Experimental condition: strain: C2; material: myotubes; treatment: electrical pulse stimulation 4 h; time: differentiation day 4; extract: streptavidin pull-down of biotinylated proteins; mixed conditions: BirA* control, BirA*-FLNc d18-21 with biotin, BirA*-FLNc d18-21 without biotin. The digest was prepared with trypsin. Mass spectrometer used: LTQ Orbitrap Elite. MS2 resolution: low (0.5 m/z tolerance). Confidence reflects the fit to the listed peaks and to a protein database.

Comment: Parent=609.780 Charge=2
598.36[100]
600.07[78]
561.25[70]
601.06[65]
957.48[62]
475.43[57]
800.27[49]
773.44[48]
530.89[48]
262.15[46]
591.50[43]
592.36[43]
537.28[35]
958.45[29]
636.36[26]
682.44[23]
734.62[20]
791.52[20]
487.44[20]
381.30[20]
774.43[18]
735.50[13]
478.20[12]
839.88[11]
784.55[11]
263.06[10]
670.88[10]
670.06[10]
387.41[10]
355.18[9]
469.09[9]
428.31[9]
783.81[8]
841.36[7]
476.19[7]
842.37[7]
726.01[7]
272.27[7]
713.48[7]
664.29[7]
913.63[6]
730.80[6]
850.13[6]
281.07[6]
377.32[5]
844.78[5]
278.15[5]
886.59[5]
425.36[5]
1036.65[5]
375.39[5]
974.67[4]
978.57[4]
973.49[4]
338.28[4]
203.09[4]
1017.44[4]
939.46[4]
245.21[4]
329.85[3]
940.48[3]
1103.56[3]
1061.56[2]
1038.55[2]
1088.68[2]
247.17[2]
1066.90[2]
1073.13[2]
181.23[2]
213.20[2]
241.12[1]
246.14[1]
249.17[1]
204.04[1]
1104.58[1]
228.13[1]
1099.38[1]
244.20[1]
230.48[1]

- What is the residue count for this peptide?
  Residues: 11.

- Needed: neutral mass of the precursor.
  Multiplying (m/z − 1.00728) by 2 gives a neutral mass of 1217.545 Da.

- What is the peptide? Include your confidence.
  SASSLHVC(+57.02)DSR (99%)

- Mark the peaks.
  228.13 -> b3-H2O | 245.21 -> y2-NH3 | 262.15 -> y2 | 377.32 -> y3 | 387.41 -> y6++ | 428.31 -> b5-H2O | 487.44 -> y8++ | 530.89 -> y9++ | 537.28 -> y4 | 636.36 -> y5 | 682.44 -> b7 | 773.44 -> y6 | 774.43 -> y6 isotope | 886.59 -> y7 | 939.46 -> b9-H2O | 957.48 -> b9 | 958.45 -> b9 isotope | 973.49 -> y8

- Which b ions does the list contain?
  b7 and b9.